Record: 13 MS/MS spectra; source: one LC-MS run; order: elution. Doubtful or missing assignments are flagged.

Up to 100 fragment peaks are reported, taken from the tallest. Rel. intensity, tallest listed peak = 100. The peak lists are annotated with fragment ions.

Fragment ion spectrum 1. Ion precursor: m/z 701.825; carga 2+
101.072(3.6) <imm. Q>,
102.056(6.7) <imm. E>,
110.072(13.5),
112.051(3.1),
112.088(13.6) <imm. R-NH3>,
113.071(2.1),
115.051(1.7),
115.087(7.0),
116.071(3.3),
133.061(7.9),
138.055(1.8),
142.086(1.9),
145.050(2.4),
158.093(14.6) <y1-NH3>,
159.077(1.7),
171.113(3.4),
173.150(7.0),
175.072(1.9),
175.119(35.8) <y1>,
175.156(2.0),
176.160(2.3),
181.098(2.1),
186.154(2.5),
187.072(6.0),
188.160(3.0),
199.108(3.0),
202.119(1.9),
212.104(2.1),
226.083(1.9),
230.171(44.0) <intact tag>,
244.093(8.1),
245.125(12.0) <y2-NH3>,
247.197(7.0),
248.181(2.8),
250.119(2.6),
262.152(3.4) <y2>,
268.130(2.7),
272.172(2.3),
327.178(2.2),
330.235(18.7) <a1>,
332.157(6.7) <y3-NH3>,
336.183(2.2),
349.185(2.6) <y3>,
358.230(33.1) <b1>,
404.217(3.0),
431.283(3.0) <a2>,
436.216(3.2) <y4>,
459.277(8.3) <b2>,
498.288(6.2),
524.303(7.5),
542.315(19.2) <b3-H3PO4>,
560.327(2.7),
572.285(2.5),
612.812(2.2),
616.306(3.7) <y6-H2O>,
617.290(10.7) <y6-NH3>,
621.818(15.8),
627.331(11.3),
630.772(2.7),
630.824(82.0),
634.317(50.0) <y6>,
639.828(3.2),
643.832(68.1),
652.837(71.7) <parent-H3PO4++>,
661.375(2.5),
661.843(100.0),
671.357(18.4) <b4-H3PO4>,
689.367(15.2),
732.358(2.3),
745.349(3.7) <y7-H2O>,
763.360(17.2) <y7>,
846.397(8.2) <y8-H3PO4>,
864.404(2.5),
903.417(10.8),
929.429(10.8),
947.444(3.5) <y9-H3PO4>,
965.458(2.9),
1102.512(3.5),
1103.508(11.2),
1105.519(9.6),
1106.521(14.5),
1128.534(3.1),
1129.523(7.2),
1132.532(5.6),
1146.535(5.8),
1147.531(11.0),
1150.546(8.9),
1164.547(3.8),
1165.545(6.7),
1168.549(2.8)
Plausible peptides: {"[+229.1629]-QTT[+79.9663]EPTSSSR": 0.95}
Modified residues: a TMT 6/10/11-plex tag on the N-terminus and phosphorylation on T3
Calculated mass: 1401.6340 Da
Cleavages seen: 8 of 9
From protein: Synaptotagmin-10 (Syt10, Q9R0N4)
Location: 161-170
Observed mass: 1401.635 Da

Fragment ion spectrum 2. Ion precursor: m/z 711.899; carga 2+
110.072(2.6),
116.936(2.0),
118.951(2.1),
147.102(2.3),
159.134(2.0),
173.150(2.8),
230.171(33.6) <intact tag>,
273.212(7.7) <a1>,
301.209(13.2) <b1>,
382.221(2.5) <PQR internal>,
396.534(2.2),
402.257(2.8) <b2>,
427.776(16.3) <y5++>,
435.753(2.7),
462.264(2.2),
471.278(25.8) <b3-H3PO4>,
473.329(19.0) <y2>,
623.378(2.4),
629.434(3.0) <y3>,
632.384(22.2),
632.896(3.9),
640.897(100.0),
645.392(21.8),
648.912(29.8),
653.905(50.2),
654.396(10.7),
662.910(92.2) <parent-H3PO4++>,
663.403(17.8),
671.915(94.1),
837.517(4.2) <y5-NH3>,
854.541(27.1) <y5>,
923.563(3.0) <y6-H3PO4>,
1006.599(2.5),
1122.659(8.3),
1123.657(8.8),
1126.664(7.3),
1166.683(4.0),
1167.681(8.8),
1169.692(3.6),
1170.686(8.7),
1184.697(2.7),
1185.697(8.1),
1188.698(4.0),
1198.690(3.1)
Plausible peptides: {"[+229.1629]-ATS[+79.9663]PQRPK[+229.1629]": 0.99}
Modified residues: a TMT 6/10/11-plex tag on the N-terminus, phosphorylation on S3 and a TMT 6/10/11-plex tag on K8
Calculated mass: 1421.7798 Da
Cleavages seen: 5 of 7
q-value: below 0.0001
From protein: Myelin-associated oligodendrocyte basic protein (Mobp, Q9D2P8)
Location: 72-79
Observed mass: 1421.783 Da

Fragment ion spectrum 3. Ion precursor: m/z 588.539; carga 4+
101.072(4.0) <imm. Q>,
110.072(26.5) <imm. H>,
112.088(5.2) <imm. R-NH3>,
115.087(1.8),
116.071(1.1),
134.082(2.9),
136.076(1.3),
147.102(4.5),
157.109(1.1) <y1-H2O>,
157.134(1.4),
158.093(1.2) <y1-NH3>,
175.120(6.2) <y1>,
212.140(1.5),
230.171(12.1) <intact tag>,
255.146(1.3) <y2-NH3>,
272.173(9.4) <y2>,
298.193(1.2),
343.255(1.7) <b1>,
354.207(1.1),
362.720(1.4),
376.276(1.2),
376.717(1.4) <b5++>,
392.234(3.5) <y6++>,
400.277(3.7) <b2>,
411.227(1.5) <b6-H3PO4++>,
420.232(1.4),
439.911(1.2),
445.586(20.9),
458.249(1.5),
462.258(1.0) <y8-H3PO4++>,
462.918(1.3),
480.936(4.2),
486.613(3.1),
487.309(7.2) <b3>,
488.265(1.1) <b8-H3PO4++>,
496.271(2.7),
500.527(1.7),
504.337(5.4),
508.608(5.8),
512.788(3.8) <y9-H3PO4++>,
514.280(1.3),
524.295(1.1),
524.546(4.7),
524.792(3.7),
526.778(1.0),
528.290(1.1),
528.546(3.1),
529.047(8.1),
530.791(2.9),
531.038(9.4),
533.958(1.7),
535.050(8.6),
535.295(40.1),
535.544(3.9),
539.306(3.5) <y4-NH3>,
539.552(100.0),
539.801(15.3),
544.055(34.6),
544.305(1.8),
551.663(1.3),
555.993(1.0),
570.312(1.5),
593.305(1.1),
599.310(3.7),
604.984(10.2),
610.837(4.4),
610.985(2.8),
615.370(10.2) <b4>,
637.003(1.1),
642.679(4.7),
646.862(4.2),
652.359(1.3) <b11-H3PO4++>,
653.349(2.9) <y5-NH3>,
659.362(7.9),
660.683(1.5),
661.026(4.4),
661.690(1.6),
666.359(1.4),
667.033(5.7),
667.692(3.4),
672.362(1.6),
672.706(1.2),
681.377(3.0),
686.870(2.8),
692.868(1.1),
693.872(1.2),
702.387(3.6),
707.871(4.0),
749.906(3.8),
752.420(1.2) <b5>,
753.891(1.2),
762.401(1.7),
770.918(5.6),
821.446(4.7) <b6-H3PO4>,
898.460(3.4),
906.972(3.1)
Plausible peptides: {"[+229.1629]-LGSQHS[+79.9663]PGRTAS[+79.9663]LNQRPR": 0.85, "[+229.1629]-LGSQHS[+79.9663]PGRT[+79.9663]ASLNQRPR": 0.10}
Modified residues: a TMT 6/10/11-plex tag on the N-terminus, phosphorylation on S6 and phosphorylation on S12
Calculated mass: 2350.1259 Da
Cleavages seen: 8 of 17
Observed mass: 2350.127 Da

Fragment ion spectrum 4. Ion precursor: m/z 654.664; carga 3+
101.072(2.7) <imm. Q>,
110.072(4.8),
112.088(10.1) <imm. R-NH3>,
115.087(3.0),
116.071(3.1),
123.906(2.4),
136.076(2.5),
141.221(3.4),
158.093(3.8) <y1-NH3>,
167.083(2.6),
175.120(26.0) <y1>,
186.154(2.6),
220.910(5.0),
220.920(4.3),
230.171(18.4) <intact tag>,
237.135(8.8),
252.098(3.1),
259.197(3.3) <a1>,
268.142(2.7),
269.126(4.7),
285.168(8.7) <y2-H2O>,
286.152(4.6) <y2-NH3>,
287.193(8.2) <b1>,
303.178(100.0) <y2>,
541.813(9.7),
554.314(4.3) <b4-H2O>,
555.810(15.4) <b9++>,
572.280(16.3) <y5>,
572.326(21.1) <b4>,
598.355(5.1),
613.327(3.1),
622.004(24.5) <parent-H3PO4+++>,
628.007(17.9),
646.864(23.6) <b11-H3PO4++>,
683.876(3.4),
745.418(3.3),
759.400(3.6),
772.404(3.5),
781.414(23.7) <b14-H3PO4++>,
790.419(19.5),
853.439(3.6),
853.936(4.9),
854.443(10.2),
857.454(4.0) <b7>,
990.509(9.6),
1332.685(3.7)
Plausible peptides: {"[+229.1629]-GPTSPSTPRIS[+79.9663]PGDQR": 0.85}
Modified residues: a TMT 6/10/11-plex tag on the N-terminus and phosphorylation on S11
Calculated mass: 1960.9571 Da
Cleavages seen: 7 of 15
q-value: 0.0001
From protein: Neural proliferation differentiation and control protein 1 (Npdc1, Q64322)
Location: 233-248
Observed mass: 1960.970 Da

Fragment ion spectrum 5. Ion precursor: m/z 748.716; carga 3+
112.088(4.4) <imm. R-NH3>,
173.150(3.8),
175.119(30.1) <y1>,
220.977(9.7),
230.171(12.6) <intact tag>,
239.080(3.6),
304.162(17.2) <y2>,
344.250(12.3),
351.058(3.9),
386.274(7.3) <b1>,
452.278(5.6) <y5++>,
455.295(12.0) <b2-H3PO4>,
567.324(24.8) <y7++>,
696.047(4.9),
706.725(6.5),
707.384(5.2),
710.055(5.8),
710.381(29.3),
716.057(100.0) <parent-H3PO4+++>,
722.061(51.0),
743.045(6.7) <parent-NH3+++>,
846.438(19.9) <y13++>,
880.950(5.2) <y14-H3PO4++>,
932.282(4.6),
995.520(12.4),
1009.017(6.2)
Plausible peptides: {"[+229.1629]-RS[+79.9663]PTSTGDTELK[+229.1629]EER": 0.85}
Modified residues: a TMT 6/10/11-plex tag on the N-terminus, phosphorylation on S2 and a TMT 6/10/11-plex tag on K12
Calculated mass: 2243.1201 Da
Cleavages seen: 6 of 14
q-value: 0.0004
From protein: MAP/microtubule affinity-regulating kinase 4 (Mark4, Q8CIP4)
Location: 437-451
Observed mass: 2243.126 Da

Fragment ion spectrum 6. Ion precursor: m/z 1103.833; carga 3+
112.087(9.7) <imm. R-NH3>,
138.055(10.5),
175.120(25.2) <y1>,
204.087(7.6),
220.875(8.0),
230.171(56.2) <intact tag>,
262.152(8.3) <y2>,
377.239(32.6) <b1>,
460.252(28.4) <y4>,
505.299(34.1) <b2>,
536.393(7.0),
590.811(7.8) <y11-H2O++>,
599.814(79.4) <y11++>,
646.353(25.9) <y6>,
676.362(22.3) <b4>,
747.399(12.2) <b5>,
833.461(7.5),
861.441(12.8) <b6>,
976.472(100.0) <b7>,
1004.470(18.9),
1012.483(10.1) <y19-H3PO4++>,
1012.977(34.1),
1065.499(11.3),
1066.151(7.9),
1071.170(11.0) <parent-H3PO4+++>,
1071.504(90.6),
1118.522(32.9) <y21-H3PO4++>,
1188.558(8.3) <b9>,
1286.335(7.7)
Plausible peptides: {"[+229.1629]-FQGNANDPDQNGNNTQS[+79.9663]PPSRDVSPTSR": 0.80, "[+229.1629]-FQGNANDPDQNGNNT[+79.9663]QSPPSRDVSPTSR": 0.05}
From protein: Cortactin-binding protein 2 (Cttnbp2, B9EJA2)
Location: 449-476
Observed mass: 3308.477 Da

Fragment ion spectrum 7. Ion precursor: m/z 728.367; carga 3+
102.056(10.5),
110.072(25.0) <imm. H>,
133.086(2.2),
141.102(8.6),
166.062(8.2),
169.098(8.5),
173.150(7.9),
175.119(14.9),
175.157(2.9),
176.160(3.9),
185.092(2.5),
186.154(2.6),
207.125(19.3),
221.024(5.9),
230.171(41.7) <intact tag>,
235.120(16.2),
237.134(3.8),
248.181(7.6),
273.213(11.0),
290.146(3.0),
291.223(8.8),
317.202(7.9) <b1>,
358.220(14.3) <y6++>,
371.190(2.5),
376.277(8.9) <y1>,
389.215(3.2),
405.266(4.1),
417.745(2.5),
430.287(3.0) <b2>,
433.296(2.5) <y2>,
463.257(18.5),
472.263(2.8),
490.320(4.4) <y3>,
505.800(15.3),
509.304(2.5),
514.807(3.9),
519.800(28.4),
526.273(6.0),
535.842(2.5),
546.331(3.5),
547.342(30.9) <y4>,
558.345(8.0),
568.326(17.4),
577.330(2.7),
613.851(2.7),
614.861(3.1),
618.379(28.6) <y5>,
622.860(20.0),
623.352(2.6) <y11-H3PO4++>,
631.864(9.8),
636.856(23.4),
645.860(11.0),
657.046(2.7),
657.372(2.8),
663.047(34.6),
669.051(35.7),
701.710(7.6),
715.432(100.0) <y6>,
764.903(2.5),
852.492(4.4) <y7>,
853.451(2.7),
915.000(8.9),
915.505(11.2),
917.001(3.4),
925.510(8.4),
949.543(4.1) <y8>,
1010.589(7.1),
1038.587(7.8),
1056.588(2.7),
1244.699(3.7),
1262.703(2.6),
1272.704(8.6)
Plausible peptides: {"[+229.1629]-SLSRS[+79.9663]NS[+79.9663]LPHPAGGGK[+229.1629]": 0.45, "[+229.1629]-SLS[+79.9663]RSNS[+79.9663]LPHPAGGGK[+229.1629]": 0.40, "[+229.1629]-SLS[+79.9663]RS[+79.9663]NSLPHPAGGGK[+229.1629]": 0.15}
From protein: Dystrophia myotonica WD repeat-containing protein (Dmwd, Q08274)
Location: 481-496
Observed mass: 2182.079 Da

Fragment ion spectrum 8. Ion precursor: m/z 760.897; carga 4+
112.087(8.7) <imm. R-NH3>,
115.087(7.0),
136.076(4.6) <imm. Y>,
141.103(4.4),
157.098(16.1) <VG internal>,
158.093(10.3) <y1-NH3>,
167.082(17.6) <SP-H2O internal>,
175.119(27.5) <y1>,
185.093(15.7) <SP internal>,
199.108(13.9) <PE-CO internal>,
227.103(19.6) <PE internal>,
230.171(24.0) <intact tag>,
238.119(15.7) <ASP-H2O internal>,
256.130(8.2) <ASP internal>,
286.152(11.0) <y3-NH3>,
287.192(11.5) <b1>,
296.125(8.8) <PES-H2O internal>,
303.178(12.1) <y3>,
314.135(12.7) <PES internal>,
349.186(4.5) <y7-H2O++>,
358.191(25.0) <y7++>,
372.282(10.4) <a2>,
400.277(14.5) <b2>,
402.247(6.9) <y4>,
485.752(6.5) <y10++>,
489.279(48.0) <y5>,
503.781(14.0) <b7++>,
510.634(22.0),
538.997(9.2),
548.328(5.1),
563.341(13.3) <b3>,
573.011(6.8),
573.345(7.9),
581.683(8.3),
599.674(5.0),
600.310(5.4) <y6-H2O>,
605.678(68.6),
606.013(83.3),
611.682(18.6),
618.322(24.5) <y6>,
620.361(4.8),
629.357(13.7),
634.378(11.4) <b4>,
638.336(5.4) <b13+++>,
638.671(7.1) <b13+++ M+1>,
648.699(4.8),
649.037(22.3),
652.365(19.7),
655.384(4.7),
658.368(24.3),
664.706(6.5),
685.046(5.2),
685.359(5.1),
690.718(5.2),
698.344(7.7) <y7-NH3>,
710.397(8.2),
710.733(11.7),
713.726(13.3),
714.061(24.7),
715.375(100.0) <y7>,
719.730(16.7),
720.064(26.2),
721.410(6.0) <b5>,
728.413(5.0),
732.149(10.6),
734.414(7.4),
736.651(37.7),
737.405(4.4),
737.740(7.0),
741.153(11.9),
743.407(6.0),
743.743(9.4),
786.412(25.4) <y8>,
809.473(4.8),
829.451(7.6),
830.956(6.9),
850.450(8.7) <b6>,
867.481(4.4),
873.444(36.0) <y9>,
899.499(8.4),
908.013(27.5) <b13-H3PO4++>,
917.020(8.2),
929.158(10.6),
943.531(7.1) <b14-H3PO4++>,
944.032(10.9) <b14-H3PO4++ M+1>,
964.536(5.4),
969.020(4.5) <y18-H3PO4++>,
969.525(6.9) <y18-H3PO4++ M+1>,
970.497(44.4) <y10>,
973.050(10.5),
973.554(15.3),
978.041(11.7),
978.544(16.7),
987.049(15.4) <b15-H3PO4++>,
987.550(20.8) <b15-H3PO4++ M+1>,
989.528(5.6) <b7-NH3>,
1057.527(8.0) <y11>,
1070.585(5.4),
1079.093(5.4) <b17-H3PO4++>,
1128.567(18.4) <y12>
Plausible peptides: {"[+229.1629]-GIYASERPK[+229.1629]S[+79.9663]LGDASPSAPESVGAR": 0.99}
Modified residues: a TMT 6/10/11-plex tag on the N-terminus, a TMT 6/10/11-plex tag on K9 and phosphorylation on S10
Calculated mass: 3039.5432 Da
Cleavages seen: 18 of 24
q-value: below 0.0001
From protein: Dapper homolog 3 (Dact3, Q0PHV7)
Location: 156-180
Observed mass: 3039.559 Da

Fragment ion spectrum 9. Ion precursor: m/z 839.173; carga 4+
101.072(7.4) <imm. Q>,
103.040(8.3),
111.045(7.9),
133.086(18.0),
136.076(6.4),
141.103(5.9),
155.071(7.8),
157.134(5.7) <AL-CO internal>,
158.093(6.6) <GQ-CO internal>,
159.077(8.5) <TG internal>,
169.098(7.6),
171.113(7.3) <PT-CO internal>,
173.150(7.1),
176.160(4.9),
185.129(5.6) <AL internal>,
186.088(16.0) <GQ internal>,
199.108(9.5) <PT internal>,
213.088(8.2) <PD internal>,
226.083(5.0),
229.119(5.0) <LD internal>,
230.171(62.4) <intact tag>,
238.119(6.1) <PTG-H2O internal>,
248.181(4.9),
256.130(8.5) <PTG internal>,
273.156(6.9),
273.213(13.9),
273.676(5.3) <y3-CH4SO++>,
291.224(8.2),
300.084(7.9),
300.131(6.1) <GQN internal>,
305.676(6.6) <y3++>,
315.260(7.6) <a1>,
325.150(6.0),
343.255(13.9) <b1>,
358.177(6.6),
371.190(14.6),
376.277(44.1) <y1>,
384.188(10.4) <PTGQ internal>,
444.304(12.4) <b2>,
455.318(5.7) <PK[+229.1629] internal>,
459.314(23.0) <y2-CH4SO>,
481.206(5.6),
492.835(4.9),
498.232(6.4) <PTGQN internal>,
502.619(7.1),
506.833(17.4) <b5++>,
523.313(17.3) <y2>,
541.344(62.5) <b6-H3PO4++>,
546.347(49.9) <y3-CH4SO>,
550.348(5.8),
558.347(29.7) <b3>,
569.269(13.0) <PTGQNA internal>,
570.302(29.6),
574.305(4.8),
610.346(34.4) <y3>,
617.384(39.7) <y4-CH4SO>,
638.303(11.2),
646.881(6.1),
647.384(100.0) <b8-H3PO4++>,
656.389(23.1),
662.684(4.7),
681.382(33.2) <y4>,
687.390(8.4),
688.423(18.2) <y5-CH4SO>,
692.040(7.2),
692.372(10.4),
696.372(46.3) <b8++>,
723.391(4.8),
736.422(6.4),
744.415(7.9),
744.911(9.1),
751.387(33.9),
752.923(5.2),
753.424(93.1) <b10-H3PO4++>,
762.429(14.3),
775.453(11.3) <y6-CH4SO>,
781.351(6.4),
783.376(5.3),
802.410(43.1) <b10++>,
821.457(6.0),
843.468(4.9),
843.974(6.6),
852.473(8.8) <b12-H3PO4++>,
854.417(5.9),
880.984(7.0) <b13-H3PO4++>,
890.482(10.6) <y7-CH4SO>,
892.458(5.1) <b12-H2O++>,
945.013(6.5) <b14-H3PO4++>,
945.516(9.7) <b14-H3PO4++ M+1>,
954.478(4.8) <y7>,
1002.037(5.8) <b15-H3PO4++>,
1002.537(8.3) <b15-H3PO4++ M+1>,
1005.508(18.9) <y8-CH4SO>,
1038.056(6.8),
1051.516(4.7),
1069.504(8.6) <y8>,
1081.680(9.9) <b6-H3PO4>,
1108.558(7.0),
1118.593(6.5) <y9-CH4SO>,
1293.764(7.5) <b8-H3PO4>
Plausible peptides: {"[+229.1629]-LTNPK[+229.1629]S[+79.9663]PDPDPTGQNALDDSAASM[+15.9949]K[+229.1629]": 0.99}
Modified residues: a TMT 6/10/11-plex tag on the N-terminus, a TMT 6/10/11-plex tag on K5, phosphorylation on S6, oxidation on M24 and a TMT 6/10/11-plex tag on K25
Calculated mass: 3352.6467 Da
Cleavages seen: 12 of 24
From protein: Aftiphilin (Aftph, Q80WT5)
Location: 390-414
Observed mass: 3352.663 Da

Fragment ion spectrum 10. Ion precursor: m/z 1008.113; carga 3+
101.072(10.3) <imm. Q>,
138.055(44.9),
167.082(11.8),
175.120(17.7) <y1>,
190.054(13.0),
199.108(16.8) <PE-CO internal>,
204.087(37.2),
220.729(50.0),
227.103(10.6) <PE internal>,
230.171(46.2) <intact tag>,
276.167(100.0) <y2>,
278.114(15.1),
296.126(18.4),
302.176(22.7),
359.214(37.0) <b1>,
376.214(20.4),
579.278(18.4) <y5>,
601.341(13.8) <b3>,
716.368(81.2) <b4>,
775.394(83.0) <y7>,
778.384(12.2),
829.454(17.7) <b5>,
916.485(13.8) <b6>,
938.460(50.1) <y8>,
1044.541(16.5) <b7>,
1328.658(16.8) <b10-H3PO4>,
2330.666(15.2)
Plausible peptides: {"[+229.1629]-EIEDLSQSQS[+79.9663]PESETDYPVSTDTR": 0.45, "[+229.1629]-EIEDLSQSQSPES[+79.9663]ETDYPVSTDTR": 0.15, "[+229.1629]-EIEDLSQSQSPESET[+79.9663]DYPVSTDTR": 0.15, "[+229.1629]-EIEDLSQS[+79.9663]QSPESETDYPVSTDTR": 0.15}
From protein: Neurobeachin (Nbea, Q9EPN1)
Location: 992-1015
Observed mass: 3021.317 Da

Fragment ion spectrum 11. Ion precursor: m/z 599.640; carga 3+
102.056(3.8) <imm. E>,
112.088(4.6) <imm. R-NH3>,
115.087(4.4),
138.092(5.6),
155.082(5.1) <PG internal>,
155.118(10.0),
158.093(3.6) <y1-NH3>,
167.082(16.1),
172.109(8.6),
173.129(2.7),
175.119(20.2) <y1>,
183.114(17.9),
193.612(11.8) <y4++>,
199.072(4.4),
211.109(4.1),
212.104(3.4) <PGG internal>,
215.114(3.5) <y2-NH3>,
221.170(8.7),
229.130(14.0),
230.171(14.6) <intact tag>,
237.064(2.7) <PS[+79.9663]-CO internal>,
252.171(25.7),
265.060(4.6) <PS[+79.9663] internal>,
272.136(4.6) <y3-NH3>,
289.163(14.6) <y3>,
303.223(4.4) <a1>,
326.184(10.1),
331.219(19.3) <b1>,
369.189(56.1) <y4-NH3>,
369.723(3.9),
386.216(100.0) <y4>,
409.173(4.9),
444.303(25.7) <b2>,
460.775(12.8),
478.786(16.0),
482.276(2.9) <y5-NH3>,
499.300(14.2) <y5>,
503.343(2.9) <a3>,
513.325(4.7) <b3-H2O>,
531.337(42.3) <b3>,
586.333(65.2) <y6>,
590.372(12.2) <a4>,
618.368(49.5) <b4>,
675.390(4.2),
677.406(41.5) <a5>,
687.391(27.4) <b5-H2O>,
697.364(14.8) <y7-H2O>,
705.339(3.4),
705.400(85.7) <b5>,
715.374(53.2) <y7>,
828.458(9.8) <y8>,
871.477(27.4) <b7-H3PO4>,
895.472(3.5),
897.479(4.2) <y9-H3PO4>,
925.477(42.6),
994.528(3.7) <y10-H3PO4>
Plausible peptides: {"[+229.1629]-TISSSPS[+79.9663]IESLPGGR": 0.98}
Modified residues: a TMT 6/10/11-plex tag on the N-terminus and phosphorylation on S7
Calculated mass: 1795.8920 Da
Cleavages seen: 12 of 14
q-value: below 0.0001
From protein: TBC1 domain family member 5 (Tbc1d5, Q80XQ2)
Location: 559-573
Observed mass: 1795.898 Da

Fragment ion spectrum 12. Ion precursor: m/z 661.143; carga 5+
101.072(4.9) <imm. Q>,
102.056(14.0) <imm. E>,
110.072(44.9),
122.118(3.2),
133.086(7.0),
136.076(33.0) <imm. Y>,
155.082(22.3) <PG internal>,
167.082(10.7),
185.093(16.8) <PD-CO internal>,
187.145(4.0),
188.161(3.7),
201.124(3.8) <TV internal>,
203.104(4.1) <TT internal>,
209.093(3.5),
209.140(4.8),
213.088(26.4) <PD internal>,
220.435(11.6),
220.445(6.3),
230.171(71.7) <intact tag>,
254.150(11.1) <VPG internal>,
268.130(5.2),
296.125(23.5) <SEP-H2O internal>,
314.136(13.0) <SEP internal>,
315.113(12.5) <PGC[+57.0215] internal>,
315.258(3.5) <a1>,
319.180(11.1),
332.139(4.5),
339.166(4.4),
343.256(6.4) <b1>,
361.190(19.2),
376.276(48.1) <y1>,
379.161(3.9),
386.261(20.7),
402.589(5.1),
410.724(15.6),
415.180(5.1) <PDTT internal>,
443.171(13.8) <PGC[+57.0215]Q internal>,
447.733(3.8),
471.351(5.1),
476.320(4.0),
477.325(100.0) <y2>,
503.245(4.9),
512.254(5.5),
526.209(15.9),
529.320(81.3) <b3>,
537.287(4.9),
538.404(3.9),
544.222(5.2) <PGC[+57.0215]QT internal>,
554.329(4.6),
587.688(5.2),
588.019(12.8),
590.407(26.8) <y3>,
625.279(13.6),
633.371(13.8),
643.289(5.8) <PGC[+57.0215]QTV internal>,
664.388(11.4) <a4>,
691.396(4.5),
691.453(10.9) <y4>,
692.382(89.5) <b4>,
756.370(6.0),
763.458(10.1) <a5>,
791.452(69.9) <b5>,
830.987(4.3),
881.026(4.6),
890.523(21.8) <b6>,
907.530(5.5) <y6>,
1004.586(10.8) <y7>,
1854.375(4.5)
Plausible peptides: {"[+229.1629]-LADYVVPGC[+57.0215]QTVLS[+79.9663]PTASEPDTTLTK[+229.1629]": 0.55, "[+229.1629]-LADYVVPGC[+57.0215]QT[+79.9663]VLSPTASEPDTTLTK[+229.1629]": 0.15, "[+229.1629]-LADYVVPGC[+57.0215]QTVLSPTAS[+79.9663]EPDTTLTK[+229.1629]": 0.10, "[+229.1629]-LADYVVPGC[+57.0215]QTVLSPT[+79.9663]ASEPDTTLTK[+229.1629]": 0.10}
From protein: HECT domain E3 ubiquitin protein ligase 4 (Hectd4, E9Q2E4)
Location: 1903-1928
Observed mass: 3300.679 Da

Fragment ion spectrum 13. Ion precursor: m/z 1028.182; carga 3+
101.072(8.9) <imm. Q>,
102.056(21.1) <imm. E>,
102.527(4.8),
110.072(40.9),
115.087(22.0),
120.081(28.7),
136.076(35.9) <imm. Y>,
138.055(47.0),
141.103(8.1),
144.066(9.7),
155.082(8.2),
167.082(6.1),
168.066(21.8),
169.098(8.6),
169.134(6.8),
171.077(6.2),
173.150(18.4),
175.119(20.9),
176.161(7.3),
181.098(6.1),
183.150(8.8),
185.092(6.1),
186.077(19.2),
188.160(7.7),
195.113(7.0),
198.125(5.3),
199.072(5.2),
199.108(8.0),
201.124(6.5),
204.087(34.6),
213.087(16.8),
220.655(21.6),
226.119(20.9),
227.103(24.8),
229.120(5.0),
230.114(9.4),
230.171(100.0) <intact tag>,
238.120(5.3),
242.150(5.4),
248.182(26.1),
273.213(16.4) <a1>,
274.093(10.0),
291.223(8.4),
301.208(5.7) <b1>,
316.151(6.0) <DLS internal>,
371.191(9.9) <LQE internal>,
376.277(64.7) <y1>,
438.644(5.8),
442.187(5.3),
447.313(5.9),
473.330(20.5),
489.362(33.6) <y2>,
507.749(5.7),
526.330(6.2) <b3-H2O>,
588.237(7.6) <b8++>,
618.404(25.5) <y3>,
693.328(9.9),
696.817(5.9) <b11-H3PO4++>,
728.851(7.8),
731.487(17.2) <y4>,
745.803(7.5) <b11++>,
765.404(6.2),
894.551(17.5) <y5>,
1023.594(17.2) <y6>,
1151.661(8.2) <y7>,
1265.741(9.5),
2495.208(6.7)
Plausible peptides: {"[+229.1629]-ARSM[+15.9949]DSS[+79.9663]DLSDGAVTLQEYLELK[+229.1629]": 0.30, "[+229.1629]-ARS[+79.9663]M[+15.9949]DSSDLSDGAVTLQEYLELK[+229.1629]": 0.30, "[+229.1629]-ARSM[+15.9949]DS[+79.9663]SDLSDGAVTLQEYLELK[+229.1629]": 0.20}
From protein: ARF GTPase-activating protein GIT1 (Git1, Q68FF6)
Location: 417-439
Observed mass: 3081.524 Da

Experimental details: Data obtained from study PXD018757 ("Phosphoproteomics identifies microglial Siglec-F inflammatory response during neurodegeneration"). Biological source: Mus musculus. Recorded for this sample: method: TMT labelled, phosphopeptide enrichment, LC-MS/MS. The sample was digested using trypsin. Precursors were fragmented using HCD.